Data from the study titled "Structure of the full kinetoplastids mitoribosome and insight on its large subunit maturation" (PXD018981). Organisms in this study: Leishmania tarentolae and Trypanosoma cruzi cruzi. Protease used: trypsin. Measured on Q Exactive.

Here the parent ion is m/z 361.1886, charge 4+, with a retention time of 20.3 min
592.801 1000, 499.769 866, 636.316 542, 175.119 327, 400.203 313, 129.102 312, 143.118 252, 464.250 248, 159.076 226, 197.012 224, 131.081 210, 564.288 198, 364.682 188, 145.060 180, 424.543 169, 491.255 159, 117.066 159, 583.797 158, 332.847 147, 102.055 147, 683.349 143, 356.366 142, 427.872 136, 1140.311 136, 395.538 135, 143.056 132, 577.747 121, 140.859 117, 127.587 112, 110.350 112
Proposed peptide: VASGEAKAEHMRR
Match probability: 99%
Lower-ranked matches: -
Modified residues: none; Calculated mass: 1440.7256 Da; Mass error: -0.2 ppm; Share of listed intensity explained: 75%; Cleavages seen: 8 of 12
Assignments: 592.801 = y10++, 499.769 = y8++, 636.316 = y11++, 175.119 = y1, 400.203 = y6++, 143.118 = a2, 464.250 = y7++, 159.076 = int AS, 131.081 = int AS-CO, 564.288 = y9++, 364.682 = y5++, 145.060 = int SG, 424.543 = y11+++, 491.255 = y8-NH3++, 117.066 = int SG-CO, 583.797 = y10-H2O++, 102.055 = Imm-E, 395.538 = y10+++